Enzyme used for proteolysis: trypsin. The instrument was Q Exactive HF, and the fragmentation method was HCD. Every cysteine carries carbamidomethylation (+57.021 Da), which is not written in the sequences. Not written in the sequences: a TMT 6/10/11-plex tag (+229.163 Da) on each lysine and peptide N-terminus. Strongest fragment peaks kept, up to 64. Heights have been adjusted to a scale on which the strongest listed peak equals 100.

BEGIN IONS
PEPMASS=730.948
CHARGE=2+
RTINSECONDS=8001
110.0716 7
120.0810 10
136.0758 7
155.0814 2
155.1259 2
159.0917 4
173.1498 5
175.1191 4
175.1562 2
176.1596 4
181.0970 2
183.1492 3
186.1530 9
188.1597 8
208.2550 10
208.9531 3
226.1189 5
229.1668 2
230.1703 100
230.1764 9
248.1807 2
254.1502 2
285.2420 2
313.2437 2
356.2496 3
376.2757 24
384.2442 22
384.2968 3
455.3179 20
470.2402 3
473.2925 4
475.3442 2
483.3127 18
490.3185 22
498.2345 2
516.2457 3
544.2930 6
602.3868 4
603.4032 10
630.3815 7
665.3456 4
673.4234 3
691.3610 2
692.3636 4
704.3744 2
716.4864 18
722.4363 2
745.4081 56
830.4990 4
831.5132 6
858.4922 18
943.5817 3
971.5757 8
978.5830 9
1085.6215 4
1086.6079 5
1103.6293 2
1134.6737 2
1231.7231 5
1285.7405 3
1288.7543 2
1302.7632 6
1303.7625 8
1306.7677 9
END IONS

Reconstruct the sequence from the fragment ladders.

Precursor m/z 730.948 at 2+ works out to 1459.881 Da neutral mass.

y ions read from the C-terminal end; the starting point is water plus a proton (19.018):
y1 376.2757: +357.2579 = K(+229.16)
y2 490.3185: +114.0428 = N
y3 603.4032: +113.0847 = L/I
y4 716.4864: +113.0832 = L/I
y5 831.5132: +115.0268 = D
y6 978.5830: +147.0698 = F
y ion 1134.6737: +156.0907 = possibly R, or G + V (order not shown)
From the end of the y ladder to the whole peptide (MH+): 326.22 = P with the terminal +229.16

Beginning at a proton (1.007), read the b ions from the N-terminus:
b2 384.2442: +383.2369 = possibly G + P, after taking off the terminal +229.16 (order not shown)
b3 483.3127: +99.0685 = V
b4 630.3815: +147.0688 = F
b5 745.4081: +115.0266 = D
b6 858.4922: +113.0841 = L/I
b7 971.5757: +113.0835 = L/I
b8 1085.6215: +114.0458 = N
Remaining mass between the last b ion and MH+ - H2O: 357.26 = K(+229.16)

From b 384.2442, y 1134.6737 and the neutral mass: 57.02 = G

With a calculated mass of 1459.880 Da, PGVFDLINK is the matched peptide. The mass differences alone cannot distinguish L from I.

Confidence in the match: 99%
Explained peaks: 120.0810 immonium F, 230.1703 whole tag, 356.2496 a2, 376.2757 y1, 384.2442 b2, 455.3179 a3, 473.2925 y2-NH3, 483.3127 b3, 490.3185 y2, 602.3868 a4, 603.4032 y3, 630.3815 b4, 716.4864 y4, 722.4363 precursor-NH3++, 745.4081 b5, 830.4990 a6, 831.5132 y5, 858.4922 b6, 943.5817 a7, 971.5757 b7, 978.5830 y6, 1085.6215 b8, 1134.6737 y8